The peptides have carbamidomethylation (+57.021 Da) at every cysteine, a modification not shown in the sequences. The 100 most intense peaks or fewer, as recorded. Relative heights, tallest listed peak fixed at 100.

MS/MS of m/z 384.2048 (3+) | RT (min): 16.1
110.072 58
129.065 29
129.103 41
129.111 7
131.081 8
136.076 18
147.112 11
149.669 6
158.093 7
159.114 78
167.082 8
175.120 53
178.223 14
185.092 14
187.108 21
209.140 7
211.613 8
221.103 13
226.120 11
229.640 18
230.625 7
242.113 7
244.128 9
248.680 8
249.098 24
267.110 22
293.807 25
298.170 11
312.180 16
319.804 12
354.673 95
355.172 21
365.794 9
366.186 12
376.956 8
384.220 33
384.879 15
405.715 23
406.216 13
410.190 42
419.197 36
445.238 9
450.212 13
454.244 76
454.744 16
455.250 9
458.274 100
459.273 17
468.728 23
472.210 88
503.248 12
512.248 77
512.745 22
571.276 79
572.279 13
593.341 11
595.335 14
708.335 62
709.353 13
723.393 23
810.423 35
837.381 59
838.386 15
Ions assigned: 175.12 -> y1+ +R, 458.27 -> y4+ +PVS, 229.64 -> y4++, 595.34 -> y5+ +H, 298.17 -> y5++, 158.09 -> y1-NH3+, 110.07 -> immonium H, 459.27 -> y4+ isotope
Putative peptide: QQVEAHPVSR
Posterior probability: 90%
Formula: C48H79N17O16 | Theoretical neutral mass: 1149.5891 Da | Matched intensity: 17% | Backbone bonds with an ion: 3 of 9 | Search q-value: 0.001 | From protein: Small integral membrane protein 19 (Smim19, Q80ZU4) | Organism: Mus musculus | Measured neutral mass: 1149.593 Da
Probably co-isolated: GASVEHVCHR (3+, m/z 384.52): 129.07 -> b2+, 312.18 -> y2+, 472.21 -> y3+, 571.28 -> y4+, 708.34 -> y5+, 837.38 -> y6+

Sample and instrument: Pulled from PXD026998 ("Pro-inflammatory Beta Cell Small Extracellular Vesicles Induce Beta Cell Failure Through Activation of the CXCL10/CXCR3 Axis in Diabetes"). Sample species: Mus musculus. Conditions of this sample: strain: MIN6; material: small extracellular vesicles from beta cells; treatment: pro-inflammatory cytokines. Proteins were cut into peptides with trypsin. Fragmentation was carried out by HCD, with Orbitrap Fusion Lumos as the instrument.